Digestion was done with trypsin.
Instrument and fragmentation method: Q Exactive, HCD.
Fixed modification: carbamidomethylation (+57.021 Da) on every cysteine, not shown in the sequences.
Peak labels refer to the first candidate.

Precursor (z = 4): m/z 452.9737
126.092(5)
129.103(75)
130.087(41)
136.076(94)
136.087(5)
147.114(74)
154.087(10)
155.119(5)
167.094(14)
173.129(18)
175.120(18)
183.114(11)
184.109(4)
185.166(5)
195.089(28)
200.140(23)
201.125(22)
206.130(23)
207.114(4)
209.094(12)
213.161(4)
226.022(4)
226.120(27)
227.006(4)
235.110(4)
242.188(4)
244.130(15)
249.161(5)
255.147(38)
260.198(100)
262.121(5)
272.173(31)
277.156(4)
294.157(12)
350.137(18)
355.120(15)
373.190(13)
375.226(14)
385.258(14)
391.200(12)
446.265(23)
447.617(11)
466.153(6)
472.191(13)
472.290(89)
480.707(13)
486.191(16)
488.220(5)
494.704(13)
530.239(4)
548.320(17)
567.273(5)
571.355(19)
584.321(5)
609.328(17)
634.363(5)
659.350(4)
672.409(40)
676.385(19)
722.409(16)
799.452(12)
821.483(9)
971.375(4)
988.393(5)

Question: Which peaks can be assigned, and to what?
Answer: 260.198 y2, 136.076 immonium Y, 129.103 y1-H2O, 147.114 y1, 130.087 y1-NH3, 195.089 int(GH), 226.120 b2-H2O, 446.265 y4, 350.137 int(YAD), 609.328 y5, 486.191 b8-NH3^2+, 722.409 y6, 244.130 b2, 355.120 int(CGH), 375.226 y3, 167.094 int(GH-CO), 494.704 b8^2+, 373.190 b3-H2O, 294.157 int(GHV), 391.200 b3, 821.483 y7, 988.393 b8, 249.161 int(LY-CO), 488.220 b4-NH3, 185.166 int(VL-CO), 262.121 int(FN), 213.161 int(VL), 971.375 b8-NH3, 235.110 int(YA), 277.156 int(LY), 207.114 int(YA-CO), 242.188 y2-H2O

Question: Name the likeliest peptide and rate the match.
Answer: DKFNECGHVLYADIK
Estimated probability: 99%

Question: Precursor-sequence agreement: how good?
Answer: Calc. m/z 452.9714, error +5.2 ppm.

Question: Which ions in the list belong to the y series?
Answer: y1, y2, y3, y4, y5, y6 and y7.

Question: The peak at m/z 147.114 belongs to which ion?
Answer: m/z 147.114 corresponds to y1, i.e. the last residue (K), charge 1+.